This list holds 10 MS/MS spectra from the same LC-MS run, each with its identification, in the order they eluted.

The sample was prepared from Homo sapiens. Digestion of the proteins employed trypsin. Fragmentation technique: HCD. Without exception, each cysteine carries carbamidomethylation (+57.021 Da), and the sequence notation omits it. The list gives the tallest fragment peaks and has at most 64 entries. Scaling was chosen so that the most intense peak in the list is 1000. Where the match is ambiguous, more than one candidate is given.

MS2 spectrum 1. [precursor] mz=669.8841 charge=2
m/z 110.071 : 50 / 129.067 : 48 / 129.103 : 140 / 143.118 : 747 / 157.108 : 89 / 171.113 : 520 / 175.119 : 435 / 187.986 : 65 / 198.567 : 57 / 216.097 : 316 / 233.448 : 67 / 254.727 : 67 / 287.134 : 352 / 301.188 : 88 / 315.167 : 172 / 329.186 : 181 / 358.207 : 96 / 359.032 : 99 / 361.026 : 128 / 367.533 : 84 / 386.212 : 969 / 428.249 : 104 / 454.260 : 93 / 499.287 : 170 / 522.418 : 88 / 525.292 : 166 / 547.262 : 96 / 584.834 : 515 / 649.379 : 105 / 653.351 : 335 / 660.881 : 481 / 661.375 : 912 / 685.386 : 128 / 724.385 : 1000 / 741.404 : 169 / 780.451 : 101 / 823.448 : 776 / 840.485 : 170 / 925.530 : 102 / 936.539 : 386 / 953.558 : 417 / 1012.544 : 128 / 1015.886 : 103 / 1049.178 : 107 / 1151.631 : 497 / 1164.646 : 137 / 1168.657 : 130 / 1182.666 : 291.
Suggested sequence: AVSGAIVAQRGPGR
Confidence in the match: fairly confident
Alternatives: none
Marked peaks:
m/z 175.119: y1
m/z 386.212: y4
m/z 741.404: y7
m/z 840.485: y8
m/z 1168.657: y12
m/z 584.834: y12(2+)
m/z 171.113: b2
m/z 315.167: b4
m/z 499.287: b6
m/z 953.558: b10
m/z 1164.646: b13
m/z 157.108: y1-18
m/z 525.292: y5-17
m/z 653.351: y6-17
m/z 724.385: y7-17
m/z 823.448: y8-17
m/z 1151.631: y12-17
m/z 936.539: b10-17
m/z 143.118: a2
m/z 660.881: precursor-18(2+)
m/z 661.375: precursor-17(2+)
m/z 129.067: int(GA)
m/z 216.097: int(SGA)

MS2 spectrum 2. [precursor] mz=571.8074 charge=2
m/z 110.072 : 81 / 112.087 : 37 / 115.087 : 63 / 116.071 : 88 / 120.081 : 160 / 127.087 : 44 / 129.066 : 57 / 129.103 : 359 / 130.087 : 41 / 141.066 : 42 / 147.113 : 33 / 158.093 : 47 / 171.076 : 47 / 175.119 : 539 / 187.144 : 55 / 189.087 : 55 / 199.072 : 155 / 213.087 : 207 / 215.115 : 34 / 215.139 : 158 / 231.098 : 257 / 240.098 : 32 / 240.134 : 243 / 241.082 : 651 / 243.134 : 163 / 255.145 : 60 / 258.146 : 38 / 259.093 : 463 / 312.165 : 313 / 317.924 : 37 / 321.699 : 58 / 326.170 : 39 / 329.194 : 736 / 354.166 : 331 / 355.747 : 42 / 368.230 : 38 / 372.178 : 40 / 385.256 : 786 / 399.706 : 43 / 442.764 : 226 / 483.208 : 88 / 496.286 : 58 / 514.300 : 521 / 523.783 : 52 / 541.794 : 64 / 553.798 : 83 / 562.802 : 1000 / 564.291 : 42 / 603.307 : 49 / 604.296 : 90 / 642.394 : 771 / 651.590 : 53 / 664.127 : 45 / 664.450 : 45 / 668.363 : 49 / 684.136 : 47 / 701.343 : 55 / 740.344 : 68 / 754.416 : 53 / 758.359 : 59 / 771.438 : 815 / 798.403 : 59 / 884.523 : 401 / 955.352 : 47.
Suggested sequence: [Acetyl]-SELEKEPLR
Confidence in the match: confident
Alternatives: none
Marked peaks:
m/z 175.119: y1
m/z 385.256: y3
m/z 514.300: y4
m/z 642.394: y5
m/z 321.699: y5(2+)
m/z 771.438: y6
m/z 884.523: y7
m/z 442.764: y7(2+)
m/z 259.093: b2
m/z 372.178: b3
m/z 758.359: b6
m/z 158.093: y1-17
m/z 368.230: y3-17
m/z 496.286: y4-18
m/z 754.416: y6-17
m/z 241.082: b2-18
m/z 354.166: b3-18
m/z 483.208: b4-18
m/z 740.344: b6-18
m/z 231.098: a2
m/z 562.802: precursor-18(2+)
m/z 215.139: int(EL-28)
m/z 240.134: int(EK-18)
m/z 243.134: int(EL)
m/z 258.146: int(EK)
m/z 112.087: imm. R-17

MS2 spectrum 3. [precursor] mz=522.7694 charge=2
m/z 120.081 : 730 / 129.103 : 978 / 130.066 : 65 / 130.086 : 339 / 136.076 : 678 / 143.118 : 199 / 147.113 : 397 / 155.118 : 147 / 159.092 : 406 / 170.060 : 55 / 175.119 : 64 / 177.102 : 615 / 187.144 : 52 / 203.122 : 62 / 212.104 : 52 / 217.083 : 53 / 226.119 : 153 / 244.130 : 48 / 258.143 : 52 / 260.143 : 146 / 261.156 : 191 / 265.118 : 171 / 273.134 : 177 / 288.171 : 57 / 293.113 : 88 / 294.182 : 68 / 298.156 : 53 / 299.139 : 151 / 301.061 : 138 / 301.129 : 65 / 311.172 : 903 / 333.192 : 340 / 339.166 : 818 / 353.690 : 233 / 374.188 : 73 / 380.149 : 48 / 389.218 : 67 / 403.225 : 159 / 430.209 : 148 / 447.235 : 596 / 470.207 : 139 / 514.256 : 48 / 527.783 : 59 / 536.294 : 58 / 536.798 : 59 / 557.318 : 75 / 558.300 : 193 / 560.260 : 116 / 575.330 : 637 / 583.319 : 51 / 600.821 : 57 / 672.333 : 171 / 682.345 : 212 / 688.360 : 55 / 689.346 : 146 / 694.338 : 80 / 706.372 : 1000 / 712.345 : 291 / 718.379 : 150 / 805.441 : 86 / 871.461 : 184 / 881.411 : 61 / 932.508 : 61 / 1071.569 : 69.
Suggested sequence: [Gln->pyro-Glu]-QGAVMKNWK
Confidence in the match: confident
Alternatives: none
Marked peaks:
m/z 147.113: y1
m/z 333.192: y2
m/z 447.235: y3
m/z 575.330: y4
m/z 288.171: y4(2+)
m/z 706.372: y5
m/z 353.690: y5(2+)
m/z 805.441: y6
m/z 403.225: y6(2+)
m/z 339.166: b4
m/z 470.207: b5
m/z 712.345: b7
m/z 129.103: y1-18
m/z 130.086: y1-17
m/z 430.209: y3-17
m/z 557.318: y4-18
m/z 558.300: y4-17
m/z 689.346: y5-17
m/z 694.338: b7-18
m/z 212.104: a3
m/z 311.172: a4
m/z 514.256: precursor-17(2+)
m/z 260.143: int(MK)
m/z 273.134: int(NW-28)
m/z 301.129: int(NW)
m/z 374.188: int(MKN)
m/z 159.092: imm. W

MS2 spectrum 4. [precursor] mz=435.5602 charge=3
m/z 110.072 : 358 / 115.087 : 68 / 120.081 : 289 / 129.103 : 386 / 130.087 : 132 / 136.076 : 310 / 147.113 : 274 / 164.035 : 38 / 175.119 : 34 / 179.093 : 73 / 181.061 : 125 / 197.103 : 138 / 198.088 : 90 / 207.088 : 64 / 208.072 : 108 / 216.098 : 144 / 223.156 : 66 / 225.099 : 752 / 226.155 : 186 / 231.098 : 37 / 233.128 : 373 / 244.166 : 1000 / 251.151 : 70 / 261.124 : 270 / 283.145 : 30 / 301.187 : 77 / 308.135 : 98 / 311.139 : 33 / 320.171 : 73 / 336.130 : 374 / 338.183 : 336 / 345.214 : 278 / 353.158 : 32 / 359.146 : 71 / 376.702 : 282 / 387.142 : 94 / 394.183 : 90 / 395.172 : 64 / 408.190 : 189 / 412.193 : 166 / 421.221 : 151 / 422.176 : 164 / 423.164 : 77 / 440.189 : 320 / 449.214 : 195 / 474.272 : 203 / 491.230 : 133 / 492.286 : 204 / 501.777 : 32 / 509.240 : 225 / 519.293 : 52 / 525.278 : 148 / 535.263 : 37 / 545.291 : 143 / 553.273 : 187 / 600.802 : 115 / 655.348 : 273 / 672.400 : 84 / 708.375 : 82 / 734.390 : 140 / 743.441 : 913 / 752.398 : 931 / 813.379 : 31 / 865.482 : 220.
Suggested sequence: SQSHLPYFTPK
Confidence in the match: confident
Alternatives: none
Marked peaks:
m/z 147.113: y1
m/z 244.166: y2
m/z 345.214: y3
m/z 492.286: y4
m/z 655.348: y5
m/z 752.398: y6
m/z 376.702: y6(2+)
m/z 865.482: y7
m/z 501.777: y8(2+)
m/z 545.291: y9(2+)
m/z 216.098: b2
m/z 440.189: b4
m/z 553.273: b5
m/z 129.103: y1-18
m/z 130.087: y1-17
m/z 226.155: y2-18
m/z 474.272: y4-18
m/z 734.390: y6-18
m/z 600.802: y10-17(2+)
m/z 198.088: b2-18
m/z 422.176: b4-18
m/z 423.164: b4-17
m/z 535.263: b5-18
m/z 412.193: a4
m/z 525.278: a5
m/z 197.103: int(SH-28)
m/z 207.088: int(SH-18)
m/z 223.156: int(HL-28)
m/z 225.099: int(SH)
m/z 233.128: int(PY-28)
m/z 251.151: int(HL)
m/z 261.124: int(PY)
m/z 283.145: int(YF-28)
m/z 311.139: int(YF)
m/z 320.171: int(SHL-18)
m/z 338.183: int(SHL)
m/z 353.158: int(QSH)
m/z 408.190: int(PYF)
m/z 509.240: int(PYFT)
m/z 110.072: imm. H
m/z 120.081: imm. F
m/z 136.076: imm. Y

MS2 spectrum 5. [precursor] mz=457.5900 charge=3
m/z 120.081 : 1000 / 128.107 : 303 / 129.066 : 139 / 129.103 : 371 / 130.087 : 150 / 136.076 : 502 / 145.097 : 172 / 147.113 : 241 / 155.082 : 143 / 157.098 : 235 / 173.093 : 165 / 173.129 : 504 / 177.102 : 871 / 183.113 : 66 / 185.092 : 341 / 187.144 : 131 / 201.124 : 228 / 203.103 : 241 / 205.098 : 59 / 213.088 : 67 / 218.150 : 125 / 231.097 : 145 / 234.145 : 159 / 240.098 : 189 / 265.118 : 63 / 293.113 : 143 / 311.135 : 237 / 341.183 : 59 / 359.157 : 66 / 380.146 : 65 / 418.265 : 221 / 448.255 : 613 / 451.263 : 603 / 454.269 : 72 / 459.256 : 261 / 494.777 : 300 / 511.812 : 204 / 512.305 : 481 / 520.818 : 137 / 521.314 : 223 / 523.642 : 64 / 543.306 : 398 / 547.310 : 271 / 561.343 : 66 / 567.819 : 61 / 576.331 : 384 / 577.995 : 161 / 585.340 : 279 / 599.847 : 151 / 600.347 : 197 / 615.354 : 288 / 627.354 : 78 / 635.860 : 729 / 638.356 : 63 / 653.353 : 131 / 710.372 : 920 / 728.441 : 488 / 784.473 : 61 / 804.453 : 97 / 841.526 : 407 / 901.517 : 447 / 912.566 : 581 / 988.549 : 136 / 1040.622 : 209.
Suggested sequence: VTEQALLRPQSK as its M+1 isotope
Confidence in the match: fairly confident
Alternatives: none
Marked peaks:
m/z 147.113: y1
m/z 234.145: y2
m/z 459.256: y4
m/z 615.354: y5
m/z 728.441: y6
m/z 841.526: y7
m/z 912.566: y8
m/z 1040.622: y9
m/z 520.818: y9(2+)
m/z 585.340: y10(2+)
m/z 635.860: y11(2+)
m/z 201.124: b2
m/z 129.103: y1-18
m/z 130.087: y1-17
m/z 173.093: y3-17(2+)
m/z 511.812: y9-18(2+)
m/z 512.305: y9-17(2+)
m/z 576.331: y10-18(2+)
m/z 183.113: b2-18
m/z 173.129: a2
m/z 451.263: precursor-18(3+)
m/z 359.157: int(TEQ)

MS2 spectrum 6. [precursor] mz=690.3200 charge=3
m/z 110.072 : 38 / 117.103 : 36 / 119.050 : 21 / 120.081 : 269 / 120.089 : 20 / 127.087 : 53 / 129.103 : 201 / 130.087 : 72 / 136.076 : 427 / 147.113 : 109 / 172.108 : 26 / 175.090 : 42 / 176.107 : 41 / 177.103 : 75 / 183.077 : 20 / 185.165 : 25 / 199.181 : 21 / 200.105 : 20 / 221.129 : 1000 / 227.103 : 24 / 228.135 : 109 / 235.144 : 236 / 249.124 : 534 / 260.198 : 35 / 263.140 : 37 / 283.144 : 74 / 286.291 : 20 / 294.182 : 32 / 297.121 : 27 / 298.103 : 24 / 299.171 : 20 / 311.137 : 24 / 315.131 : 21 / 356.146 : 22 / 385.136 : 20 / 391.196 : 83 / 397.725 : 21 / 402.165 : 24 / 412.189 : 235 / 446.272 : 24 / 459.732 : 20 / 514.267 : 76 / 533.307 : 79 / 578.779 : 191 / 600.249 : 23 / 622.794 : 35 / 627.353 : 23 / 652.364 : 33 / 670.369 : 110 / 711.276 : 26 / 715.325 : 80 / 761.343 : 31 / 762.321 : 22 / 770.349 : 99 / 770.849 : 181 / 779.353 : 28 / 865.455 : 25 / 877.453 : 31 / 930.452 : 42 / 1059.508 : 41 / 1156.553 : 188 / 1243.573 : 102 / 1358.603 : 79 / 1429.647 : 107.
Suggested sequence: TFYVQADSPEEMHSWIK as its M+1 isotope
Confidence in the match: fairly confident
Alternatives: none
Marked peaks:
m/z 147.113: y1
m/z 260.198: y2
m/z 446.272: y3
m/z 533.307: y4
m/z 670.369: y5
m/z 930.452: y7
m/z 1059.508: y8
m/z 1156.553: y9
m/z 578.779: y9(2+)
m/z 1243.573: y10
m/z 1358.603: y11
m/z 1429.647: y12
m/z 715.325: y12(2+)
m/z 779.353: y13(2+)
m/z 249.124: b2
m/z 412.189: b3
m/z 129.103: y1-18
m/z 130.087: y1-17
m/z 652.364: y5-18
m/z 770.349: y13-18(2+)
m/z 770.849: y13-17(2+)
m/z 221.129: a2
m/z 172.108: int(QA-28)
m/z 200.105: int(QA)
m/z 227.103: int(PE)
m/z 228.135: int(VQ)
m/z 235.144: int(YV-28)
m/z 263.140: int(YV)
m/z 283.144: int(FY-28)
m/z 299.171: int(VQA)
m/z 311.137: int(FY)
m/z 315.131: int(QAD)
m/z 356.146: int(PEE)
m/z 391.196: int(YVQ)
m/z 402.165: int(QADS)
m/z 711.276: int(PEEMHS)
m/z 110.072: imm. H
m/z 120.081: imm. F
m/z 136.076: imm. Y

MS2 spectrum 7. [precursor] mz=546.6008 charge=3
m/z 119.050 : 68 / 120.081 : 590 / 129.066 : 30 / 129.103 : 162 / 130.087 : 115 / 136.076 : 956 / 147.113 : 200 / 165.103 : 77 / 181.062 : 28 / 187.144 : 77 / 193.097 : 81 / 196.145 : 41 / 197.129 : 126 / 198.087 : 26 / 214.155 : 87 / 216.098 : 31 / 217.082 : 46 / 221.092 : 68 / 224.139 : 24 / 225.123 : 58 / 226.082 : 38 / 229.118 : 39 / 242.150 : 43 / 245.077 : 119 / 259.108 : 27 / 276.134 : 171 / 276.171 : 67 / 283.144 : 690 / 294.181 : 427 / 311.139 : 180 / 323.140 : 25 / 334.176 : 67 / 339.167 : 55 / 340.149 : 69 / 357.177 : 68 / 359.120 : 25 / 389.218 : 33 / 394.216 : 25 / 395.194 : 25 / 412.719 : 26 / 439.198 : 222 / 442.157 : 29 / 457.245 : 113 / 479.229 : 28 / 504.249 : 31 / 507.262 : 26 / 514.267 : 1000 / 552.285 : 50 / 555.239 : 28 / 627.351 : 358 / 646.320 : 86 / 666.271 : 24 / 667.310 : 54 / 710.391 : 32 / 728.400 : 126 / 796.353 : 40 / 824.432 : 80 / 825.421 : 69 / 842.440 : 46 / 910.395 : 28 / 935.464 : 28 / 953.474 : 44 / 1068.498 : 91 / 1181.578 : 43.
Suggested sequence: YFQLDENTIGYFK
Confidence in the match: confident
Alternatives: none
Marked peaks:
m/z 147.113: y1
m/z 294.181: y2
m/z 457.245: y3
m/z 514.267: y4
m/z 627.351: y5
m/z 728.400: y6
m/z 842.440: y7
m/z 311.139: b2
m/z 439.198: b3
m/z 552.285: b4
m/z 667.310: b5
m/z 796.353: b6
m/z 910.395: b7
m/z 129.103: y1-18
m/z 130.087: y1-17
m/z 276.171: y2-18
m/z 710.391: y6-18
m/z 824.432: y7-18
m/z 825.421: y7-17
m/z 412.719: y7-18(2+)
m/z 953.474: y8-18
m/z 1068.498: y9-18
m/z 1181.578: y10-18
m/z 283.144: a2
m/z 193.097: int(GY-28)
m/z 198.087: int(NT-18)
m/z 214.155: int(QL-28)
m/z 216.098: int(NT)
m/z 217.082: int(DE-28)
m/z 221.092: int(GY)
m/z 229.118: int(LD)
m/z 242.150: int(QL)
m/z 245.077: int(DE)
m/z 276.134: int(FQ)
m/z 334.176: int(IGY)
m/z 357.177: int(QLD)
m/z 359.120: int(DEN)
m/z 389.218: int(FQL)
m/z 504.249: int(FQLD)
m/z 120.081: imm. F
m/z 136.076: imm. Y

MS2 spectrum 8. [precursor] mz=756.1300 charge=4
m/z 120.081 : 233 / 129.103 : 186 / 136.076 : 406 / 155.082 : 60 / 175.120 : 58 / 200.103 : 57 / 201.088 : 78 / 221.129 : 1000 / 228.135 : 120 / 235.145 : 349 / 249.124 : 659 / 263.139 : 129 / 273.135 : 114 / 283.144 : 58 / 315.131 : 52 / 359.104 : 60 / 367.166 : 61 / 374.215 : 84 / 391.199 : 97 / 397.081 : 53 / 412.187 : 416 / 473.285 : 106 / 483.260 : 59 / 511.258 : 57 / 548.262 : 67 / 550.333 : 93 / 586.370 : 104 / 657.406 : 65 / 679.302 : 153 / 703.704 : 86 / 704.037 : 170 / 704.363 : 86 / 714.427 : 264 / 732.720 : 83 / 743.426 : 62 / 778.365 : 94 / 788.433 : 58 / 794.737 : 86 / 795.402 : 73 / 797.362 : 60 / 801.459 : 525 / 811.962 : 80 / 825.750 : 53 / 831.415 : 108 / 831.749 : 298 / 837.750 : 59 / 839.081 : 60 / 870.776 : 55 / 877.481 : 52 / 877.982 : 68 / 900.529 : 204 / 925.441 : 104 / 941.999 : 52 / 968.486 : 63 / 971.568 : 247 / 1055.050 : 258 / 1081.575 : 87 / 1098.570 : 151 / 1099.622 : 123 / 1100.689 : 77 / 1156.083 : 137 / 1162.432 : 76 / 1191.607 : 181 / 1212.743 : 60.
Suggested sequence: TFYVQADSPEEMHSWIKAVSGAIVAQR as its M+1 isotope
Confidence in the match: fairly confident
Alternatives: none
Marked peaks:
m/z 175.120: y1
m/z 374.215: y3
m/z 473.285: y4
m/z 586.370: y5
m/z 657.406: y6
m/z 714.427: y7
m/z 801.459: y8
m/z 900.529: y9
m/z 971.568: y10
m/z 550.333: y11(2+)
m/z 1212.743: y12
m/z 743.426: y14(2+)
m/z 811.962: y15(2+)
m/z 877.481: y16(2+)
m/z 941.999: y17(2+)
m/z 1055.050: y19(2+)
m/z 703.704: y19(3+)
m/z 1098.570: y20(2+)
m/z 732.720: y20(3+)
m/z 1156.083: y21(2+)
m/z 1191.607: y22(2+)
m/z 794.737: y22(3+)
m/z 249.124: b2
m/z 412.187: b3
m/z 511.258: b4
m/z 221.129: a2
m/z 483.260: a4
m/z 200.103: int(QA)
m/z 228.135: int(VQ)
m/z 235.145: int(YV-28)
m/z 263.139: int(YV)
m/z 315.131: int(QAD)
m/z 391.199: int(YVQ)
m/z 120.081: imm. F
m/z 136.076: imm. Y
m/z 704.037: y19(3+) M+1
m/z 877.982: y16(2+) M+1

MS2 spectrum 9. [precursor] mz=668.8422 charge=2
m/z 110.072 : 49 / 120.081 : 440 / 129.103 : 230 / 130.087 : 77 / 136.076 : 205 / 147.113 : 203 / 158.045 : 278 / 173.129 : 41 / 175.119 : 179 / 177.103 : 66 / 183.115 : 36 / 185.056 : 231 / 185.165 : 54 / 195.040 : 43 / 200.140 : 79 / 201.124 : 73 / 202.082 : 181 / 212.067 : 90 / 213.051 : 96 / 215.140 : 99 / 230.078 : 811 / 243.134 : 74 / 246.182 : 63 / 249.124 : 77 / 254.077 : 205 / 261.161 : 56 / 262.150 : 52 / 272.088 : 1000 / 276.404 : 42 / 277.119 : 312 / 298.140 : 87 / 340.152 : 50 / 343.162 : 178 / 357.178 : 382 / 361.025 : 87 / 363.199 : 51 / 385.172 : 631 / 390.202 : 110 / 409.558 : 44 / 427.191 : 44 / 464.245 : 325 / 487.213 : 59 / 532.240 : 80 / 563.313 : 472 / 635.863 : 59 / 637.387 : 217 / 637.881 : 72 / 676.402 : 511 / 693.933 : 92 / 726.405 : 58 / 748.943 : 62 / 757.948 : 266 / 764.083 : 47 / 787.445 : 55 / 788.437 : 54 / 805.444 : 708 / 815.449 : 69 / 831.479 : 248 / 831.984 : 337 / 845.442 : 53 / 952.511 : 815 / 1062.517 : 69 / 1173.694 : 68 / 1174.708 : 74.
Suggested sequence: [Acetyl]-DNLFEIVTTSR
Confidence in the match: confident
Alternatives: none
Marked peaks:
m/z 175.119: y1
m/z 262.150: y2
m/z 363.199: y3
m/z 464.245: y4
m/z 563.313: y5
m/z 676.402: y6
m/z 805.444: y7
m/z 952.511: y8
m/z 158.045: b1
m/z 272.088: b2
m/z 385.172: b3
m/z 532.240: b4
m/z 254.077: b2-18
m/z 357.178: a3
m/z 173.129: int(VT-28)
m/z 183.115: int(VT-18)
m/z 201.124: int(VT)
m/z 215.140: int(EI-28)
m/z 243.134: int(EI)
m/z 249.124: int(FE-28)
m/z 261.161: int(LF)
m/z 277.119: int(FE)
m/z 390.202: int(LFE)
m/z 120.081: imm. F

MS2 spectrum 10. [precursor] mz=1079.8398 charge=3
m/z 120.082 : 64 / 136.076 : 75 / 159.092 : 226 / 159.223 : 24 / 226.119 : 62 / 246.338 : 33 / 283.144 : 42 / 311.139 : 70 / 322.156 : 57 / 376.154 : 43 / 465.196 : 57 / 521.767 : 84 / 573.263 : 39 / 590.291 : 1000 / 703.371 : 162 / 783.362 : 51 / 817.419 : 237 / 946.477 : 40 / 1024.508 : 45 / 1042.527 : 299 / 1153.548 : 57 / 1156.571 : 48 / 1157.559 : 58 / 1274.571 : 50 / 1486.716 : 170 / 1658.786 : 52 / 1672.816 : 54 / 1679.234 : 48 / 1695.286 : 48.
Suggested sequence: YFILDTREDSFVWYMDNPQNLPSGSSR
Confidence in the match: fairly confident
Alternatives: none
Marked peaks:
m/z 590.291: y6
m/z 703.371: y7
m/z 817.419: y8
m/z 1042.527: y10
m/z 521.767: y10(2+)
m/z 1156.571: y11
m/z 783.362: y14(2+)
m/z 311.139: b2
m/z 1153.548: b9
m/z 1486.716: b12
m/z 1672.816: b13
m/z 573.263: y6-17
m/z 1024.508: y10-18
m/z 283.144: a2
m/z 226.119: int(PQ)
m/z 120.082: imm. F
m/z 136.076: imm. Y
m/z 159.092: imm. W